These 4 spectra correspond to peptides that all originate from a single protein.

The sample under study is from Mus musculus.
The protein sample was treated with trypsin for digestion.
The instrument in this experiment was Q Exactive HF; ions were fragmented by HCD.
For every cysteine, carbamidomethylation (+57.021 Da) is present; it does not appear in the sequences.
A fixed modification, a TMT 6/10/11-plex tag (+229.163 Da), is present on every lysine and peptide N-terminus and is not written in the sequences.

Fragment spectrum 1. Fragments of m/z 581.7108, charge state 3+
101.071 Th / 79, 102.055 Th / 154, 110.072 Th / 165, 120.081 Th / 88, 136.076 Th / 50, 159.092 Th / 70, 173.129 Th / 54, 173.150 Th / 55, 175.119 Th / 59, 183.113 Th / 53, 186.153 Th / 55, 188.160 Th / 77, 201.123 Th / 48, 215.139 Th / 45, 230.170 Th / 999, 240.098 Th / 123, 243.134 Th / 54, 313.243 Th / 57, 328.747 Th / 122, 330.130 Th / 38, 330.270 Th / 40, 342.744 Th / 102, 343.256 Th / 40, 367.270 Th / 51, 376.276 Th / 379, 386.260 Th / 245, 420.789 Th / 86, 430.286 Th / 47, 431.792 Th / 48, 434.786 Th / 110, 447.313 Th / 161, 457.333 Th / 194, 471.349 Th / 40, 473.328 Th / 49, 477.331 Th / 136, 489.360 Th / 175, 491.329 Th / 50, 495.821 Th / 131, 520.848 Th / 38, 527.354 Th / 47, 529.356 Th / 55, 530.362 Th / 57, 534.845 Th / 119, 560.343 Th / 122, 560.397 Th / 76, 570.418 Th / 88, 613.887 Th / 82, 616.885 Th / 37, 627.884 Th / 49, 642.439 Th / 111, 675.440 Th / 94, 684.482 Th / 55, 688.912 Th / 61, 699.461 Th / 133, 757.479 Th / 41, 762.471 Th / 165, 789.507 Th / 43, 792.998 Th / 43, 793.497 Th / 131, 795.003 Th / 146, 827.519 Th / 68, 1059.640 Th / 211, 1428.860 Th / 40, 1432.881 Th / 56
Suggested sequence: PKPSISWLK
Estimated confidence: high, 99%
Peaks accounted for:
101.071 Th / 79 = ?, 102.055 Th / 154 = ?, 110.072 Th / 165 = ?, 120.081 Th / 88 = ?, 136.076 Th / 50 = ?, 159.092 Th / 70 = W immonium, 173.129 Th / 54 = ?, 173.150 Th / 55 = ?, 175.119 Th / 59 = ?, 183.113 Th / 53 = ?, 186.153 Th / 55 = ?, 188.160 Th / 77 = ?, 201.123 Th / 48 = ?, 215.139 Th / 45 = ?, 230.170 Th / 999 = whole tag, 240.098 Th / 123 = ?, 243.134 Th / 54 = ?, 313.243 Th / 57 = ?, 328.747 Th / 122 = ?, 330.130 Th / 38 = ?, 330.270 Th / 40 = ?, 342.744 Th / 102 = b2^2, 343.256 Th / 40 = ?, 367.270 Th / 51 = ?, 376.276 Th / 379 = y1, 386.260 Th / 245 = ?, 420.789 Th / 86 = ?, 430.286 Th / 47 = ?, 431.792 Th / 48 = ?, 434.786 Th / 110 = b4^2, 447.313 Th / 161 = ?, 457.333 Th / 194 = ?, 471.349 Th / 40 = y2-H2O, 473.328 Th / 49 = ?, 477.331 Th / 136 = ?, 489.360 Th / 175 = y2, 491.329 Th / 50 = b5^2, 495.821 Th / 131 = ?, 520.848 Th / 38 = ?, 527.354 Th / 47 = ?, 529.356 Th / 55 = ?, 530.362 Th / 57 = ?, 534.845 Th / 119 = b6^2, 560.343 Th / 122 = ?, 560.397 Th / 76 = ?, 570.418 Th / 88 = ?, 613.887 Th / 82 = ?, 616.885 Th / 37 = ?, 627.884 Th / 49 = b7^2, 642.439 Th / 111 = ?, 675.440 Th / 94 = y3, 684.482 Th / 55 = b2, 688.912 Th / 61 = ?, 699.461 Th / 133 = ?, 757.479 Th / 41 = ?, 762.471 Th / 165 = y4, 789.507 Th / 43 = ?, 792.998 Th / 43 = ?, 793.497 Th / 131 = ?, 795.003 Th / 146 = ?, 827.519 Th / 68 = ?, 1059.640 Th / 211 = y7, 1428.860 Th / 40 = ?, 1432.881 Th / 56 = ?

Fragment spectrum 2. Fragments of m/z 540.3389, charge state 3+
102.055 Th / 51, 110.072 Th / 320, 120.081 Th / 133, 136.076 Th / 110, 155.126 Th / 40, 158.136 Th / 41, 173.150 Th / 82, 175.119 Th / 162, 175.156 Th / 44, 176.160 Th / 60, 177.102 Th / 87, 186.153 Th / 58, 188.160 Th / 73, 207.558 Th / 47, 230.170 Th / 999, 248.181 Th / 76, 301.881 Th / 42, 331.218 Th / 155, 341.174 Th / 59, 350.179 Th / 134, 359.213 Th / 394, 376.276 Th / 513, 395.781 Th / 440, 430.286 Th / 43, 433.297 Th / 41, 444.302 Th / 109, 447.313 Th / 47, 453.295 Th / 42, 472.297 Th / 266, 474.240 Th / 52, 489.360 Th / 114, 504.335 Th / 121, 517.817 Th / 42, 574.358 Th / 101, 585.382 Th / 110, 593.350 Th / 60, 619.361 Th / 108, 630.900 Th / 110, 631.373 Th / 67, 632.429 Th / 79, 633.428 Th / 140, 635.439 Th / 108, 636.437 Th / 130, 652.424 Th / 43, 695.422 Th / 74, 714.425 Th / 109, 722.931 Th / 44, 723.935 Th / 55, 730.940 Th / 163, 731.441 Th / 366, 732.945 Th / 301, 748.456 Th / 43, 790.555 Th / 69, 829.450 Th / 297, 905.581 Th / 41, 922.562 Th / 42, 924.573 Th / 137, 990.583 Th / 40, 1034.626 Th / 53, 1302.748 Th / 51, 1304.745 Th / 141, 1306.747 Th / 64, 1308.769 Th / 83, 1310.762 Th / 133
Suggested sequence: EIIEDGKK
Estimated confidence: high, 99%
Peaks accounted for:
102.055 Th / 51 = E immonium, 110.072 Th / 320 = ?, 120.081 Th / 133 = ?, 136.076 Th / 110 = ?, 155.126 Th / 40 = ?, 158.136 Th / 41 = ?, 173.150 Th / 82 = ?, 175.119 Th / 162 = ?, 175.156 Th / 44 = ?, 176.160 Th / 60 = ?, 177.102 Th / 87 = ?, 186.153 Th / 58 = ?, 188.160 Th / 73 = ?, 207.558 Th / 47 = ?, 230.170 Th / 999 = whole tag, 248.181 Th / 76 = ?, 301.881 Th / 42 = ?, 331.218 Th / 155 = a1, 341.174 Th / 59 = ?, 350.179 Th / 134 = ?, 359.213 Th / 394 = b1, 376.276 Th / 513 = y1, 395.781 Th / 440 = y3^2, 430.286 Th / 43 = ?, 433.297 Th / 41 = ?, 444.302 Th / 109 = a2, 447.313 Th / 47 = ?, 453.295 Th / 42 = y4^2, 472.297 Th / 266 = b2, 474.240 Th / 52 = ?, 489.360 Th / 114 = ?, 504.335 Th / 121 = ?, 517.817 Th / 42 = y5^2, 574.358 Th / 101 = y6^2, 585.382 Th / 110 = b3, 593.350 Th / 60 = ?, 619.361 Th / 108 = ?, 630.900 Th / 110 = y7^2, 631.373 Th / 67 = ?, 632.429 Th / 79 = ?, 633.428 Th / 140 = ?, 635.439 Th / 108 = ?, 636.437 Th / 130 = ?, 652.424 Th / 43 = ?, 695.422 Th / 74 = ?, 714.425 Th / 109 = b4, 722.931 Th / 44 = ?, 723.935 Th / 55 = ?, 730.940 Th / 163 = ?, 731.441 Th / 366 = ?, 732.945 Th / 301 = ?, 748.456 Th / 43 = ?, 790.555 Th / 69 = y3, 829.450 Th / 297 = b5, 905.581 Th / 41 = y4, 922.562 Th / 42 = ?, 924.573 Th / 137 = ?, 990.583 Th / 40 = ?, 1034.626 Th / 53 = y5, 1302.748 Th / 51 = ?, 1304.745 Th / 141 = ?, 1306.747 Th / 64 = ?, 1308.769 Th / 83 = ?, 1310.762 Th / 133 = ?

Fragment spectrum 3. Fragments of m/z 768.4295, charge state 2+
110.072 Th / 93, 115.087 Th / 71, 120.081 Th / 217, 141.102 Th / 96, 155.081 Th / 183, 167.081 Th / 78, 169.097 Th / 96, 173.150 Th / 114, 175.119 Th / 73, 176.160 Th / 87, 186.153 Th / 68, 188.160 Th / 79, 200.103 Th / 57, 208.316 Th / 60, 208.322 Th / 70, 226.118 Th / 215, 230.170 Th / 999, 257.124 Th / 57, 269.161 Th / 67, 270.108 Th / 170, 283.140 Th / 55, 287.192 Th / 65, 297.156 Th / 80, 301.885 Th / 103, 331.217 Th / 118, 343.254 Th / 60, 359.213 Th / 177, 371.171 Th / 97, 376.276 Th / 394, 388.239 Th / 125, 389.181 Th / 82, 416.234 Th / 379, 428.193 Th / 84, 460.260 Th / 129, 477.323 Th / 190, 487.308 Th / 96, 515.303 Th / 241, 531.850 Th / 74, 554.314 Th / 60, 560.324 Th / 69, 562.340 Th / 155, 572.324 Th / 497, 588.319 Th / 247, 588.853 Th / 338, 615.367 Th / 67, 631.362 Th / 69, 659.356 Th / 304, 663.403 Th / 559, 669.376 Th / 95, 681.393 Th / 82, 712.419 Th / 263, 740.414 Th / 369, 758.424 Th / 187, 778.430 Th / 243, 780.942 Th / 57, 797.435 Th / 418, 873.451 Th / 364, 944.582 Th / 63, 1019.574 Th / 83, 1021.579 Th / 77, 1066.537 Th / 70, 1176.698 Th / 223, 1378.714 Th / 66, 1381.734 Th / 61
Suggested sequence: ETQAVN[+0.9840]WTK
Estimated confidence: high, 99%
Peaks accounted for:
110.072 Th / 93 = ?, 115.087 Th / 71 = ?, 120.081 Th / 217 = ?, 141.102 Th / 96 = ?, 155.081 Th / 183 = ?, 167.081 Th / 78 = ?, 169.097 Th / 96 = ?, 173.150 Th / 114 = ?, 175.119 Th / 73 = ?, 176.160 Th / 87 = ?, 186.153 Th / 68 = ?, 188.160 Th / 79 = ?, 200.103 Th / 57 = ?, 208.316 Th / 60 = ?, 208.322 Th / 70 = ?, 226.118 Th / 215 = ?, 230.170 Th / 999 = whole tag, 257.124 Th / 57 = ?, 269.161 Th / 67 = ?, 270.108 Th / 170 = ?, 283.140 Th / 55 = ?, 287.192 Th / 65 = ?, 297.156 Th / 80 = ?, 301.885 Th / 103 = ?, 331.217 Th / 118 = a1, 343.254 Th / 60 = ?, 359.213 Th / 177 = b1, 371.171 Th / 97 = ?, 376.276 Th / 394 = y1, 388.239 Th / 125 = ?, 389.181 Th / 82 = ?, 416.234 Th / 379 = ?, 428.193 Th / 84 = ?, 460.260 Th / 129 = b2, 477.323 Th / 190 = y2, 487.308 Th / 96 = ?, 515.303 Th / 241 = ?, 531.850 Th / 74 = ?, 554.314 Th / 60 = ?, 560.324 Th / 69 = a3, 562.340 Th / 155 = ?, 572.324 Th / 497 = ?, 588.319 Th / 247 = b3, 588.853 Th / 338 = ?, 615.367 Th / 67 = ?, 631.362 Th / 69 = a4, 659.356 Th / 304 = b4, 663.403 Th / 559 = y3, 669.376 Th / 95 = ?, 681.393 Th / 82 = ?, 712.419 Th / 263 = ?, 740.414 Th / 369 = b5-H2O, 758.424 Th / 187 = b5, 778.430 Th / 243 = y4, 780.942 Th / 57 = ?, 797.435 Th / 418 = ?, 873.451 Th / 364 = b6, 944.582 Th / 63 = ?, 1019.574 Th / 83 = ?, 1021.579 Th / 77 = ?, 1066.537 Th / 70 = ?, 1176.698 Th / 223 = ?, 1378.714 Th / 66 = ?, 1381.734 Th / 61 = ?

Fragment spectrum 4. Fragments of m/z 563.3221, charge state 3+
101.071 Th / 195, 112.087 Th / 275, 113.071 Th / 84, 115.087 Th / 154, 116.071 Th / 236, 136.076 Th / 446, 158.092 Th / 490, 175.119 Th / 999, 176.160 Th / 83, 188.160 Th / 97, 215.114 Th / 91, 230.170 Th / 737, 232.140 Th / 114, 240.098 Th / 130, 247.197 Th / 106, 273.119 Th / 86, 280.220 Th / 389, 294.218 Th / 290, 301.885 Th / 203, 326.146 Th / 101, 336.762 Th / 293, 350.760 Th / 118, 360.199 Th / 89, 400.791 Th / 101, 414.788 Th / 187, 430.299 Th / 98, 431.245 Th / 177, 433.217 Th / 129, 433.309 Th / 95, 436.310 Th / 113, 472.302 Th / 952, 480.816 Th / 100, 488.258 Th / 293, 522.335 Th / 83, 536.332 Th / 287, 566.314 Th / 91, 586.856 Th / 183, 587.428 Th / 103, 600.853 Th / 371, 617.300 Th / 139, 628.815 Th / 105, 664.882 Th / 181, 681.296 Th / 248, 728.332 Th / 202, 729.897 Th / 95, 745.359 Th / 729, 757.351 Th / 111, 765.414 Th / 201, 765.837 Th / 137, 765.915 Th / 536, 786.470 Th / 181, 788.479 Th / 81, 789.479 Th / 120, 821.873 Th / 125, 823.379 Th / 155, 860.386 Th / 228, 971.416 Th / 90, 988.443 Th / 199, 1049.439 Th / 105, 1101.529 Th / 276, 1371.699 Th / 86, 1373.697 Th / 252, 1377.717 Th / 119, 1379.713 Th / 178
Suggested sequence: KIQN[+0.9840]QEQQGR
Estimated confidence: high, 99%
Peaks accounted for:
101.071 Th / 195 = Q immonium, 112.087 Th / 275 = R-NH3 immonium, 113.071 Th / 84 = ?, 115.087 Th / 154 = ?, 116.071 Th / 236 = ?, 136.076 Th / 446 = ?, 158.092 Th / 490 = y1-NH3, 175.119 Th / 999 = y1, 176.160 Th / 83 = ?, 188.160 Th / 97 = ?, 215.114 Th / 91 = y2-NH3, 230.170 Th / 737 = whole tag, 232.140 Th / 114 = y2, 240.098 Th / 130 = ?, 247.197 Th / 106 = ?, 273.119 Th / 86 = ?, 280.220 Th / 389 = ?, 294.218 Th / 290 = b1^2, 301.885 Th / 203 = ?, 326.146 Th / 101 = ?, 336.762 Th / 293 = ?, 350.760 Th / 118 = b2^2, 360.199 Th / 89 = y3, 400.791 Th / 101 = ?, 414.788 Th / 187 = b3^2, 430.299 Th / 98 = ?, 431.245 Th / 177 = ?, 433.217 Th / 129 = ?, 433.309 Th / 95 = ?, 436.310 Th / 113 = ?, 472.302 Th / 952 = b4^2, 480.816 Th / 100 = ?, 488.258 Th / 293 = y4, 522.335 Th / 83 = ?, 536.332 Th / 287 = b5^2, 566.314 Th / 91 = ?, 586.856 Th / 183 = ?, 587.428 Th / 103 = b1, 600.853 Th / 371 = b6^2, 617.300 Th / 139 = y5, 628.815 Th / 105 = ?, 664.882 Th / 181 = b7^2, 681.296 Th / 248 = ?, 728.332 Th / 202 = y6-NH3, 729.897 Th / 95 = ?, 745.359 Th / 729 = y6, 757.351 Th / 111 = ?, 765.414 Th / 201 = ?, 765.837 Th / 137 = ?, 765.915 Th / 536 = ?, 786.470 Th / 181 = ?, 788.479 Th / 81 = ?, 789.479 Th / 120 = ?, 821.873 Th / 125 = ?, 823.379 Th / 155 = ?, 860.386 Th / 228 = y7, 971.416 Th / 90 = y8-NH3, 988.443 Th / 199 = y8, 1049.439 Th / 105 = ?, 1101.529 Th / 276 = y9, 1371.699 Th / 86 = ?, 1373.697 Th / 252 = ?, 1377.717 Th / 119 = ?, 1379.713 Th / 178 = ?

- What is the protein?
  Titin (Ttn, A2ASS6).